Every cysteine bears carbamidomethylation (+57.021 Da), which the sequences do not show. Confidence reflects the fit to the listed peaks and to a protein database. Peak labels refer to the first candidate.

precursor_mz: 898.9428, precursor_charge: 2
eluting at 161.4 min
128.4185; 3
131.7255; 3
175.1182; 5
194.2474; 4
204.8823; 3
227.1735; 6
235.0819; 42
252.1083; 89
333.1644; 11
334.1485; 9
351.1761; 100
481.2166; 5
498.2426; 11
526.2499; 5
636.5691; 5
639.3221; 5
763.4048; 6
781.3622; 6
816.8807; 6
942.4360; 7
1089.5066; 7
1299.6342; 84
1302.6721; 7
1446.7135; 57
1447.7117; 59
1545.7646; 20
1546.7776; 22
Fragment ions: 175.1182 [y1], 235.0819 [b2-NH3], 252.1083 [b2], 333.1644 [b3-H2O], 334.1485 [b3-NH3], 351.1761 [b3], 481.2166 [b4-NH3], 498.2426 [b4], 526.2499 [y4], 639.3221 [y5], 942.4360 [y8], 1089.5066 [y9], 1299.6342 [y11], 1446.7135 [y12], 1447.7117 [y12 iso1], 1545.7646 [y13], 1546.7776 [y13 iso1]
Leading candidate: NHVFPLFSSELGYMR
Confidence: 99%
Mods: none
Formula: C83H121N21O22S
Theoretical neutral mass: 1795.8716 Da
Error: -0.3 ppm
Backbone bonds with an ion: 8 of 14
Protein match: Importin-7 (IPO7, O95373)
Organism: Homo sapiens

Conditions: organism=Homo sapiens. The sample: strain: K562; treatment: none (nuclear proteome); extract: nuclear extract, FASP digest; method: label-free, SAX fractionation; fraction: SAX pH 5. Precursor fragmentation: HCD.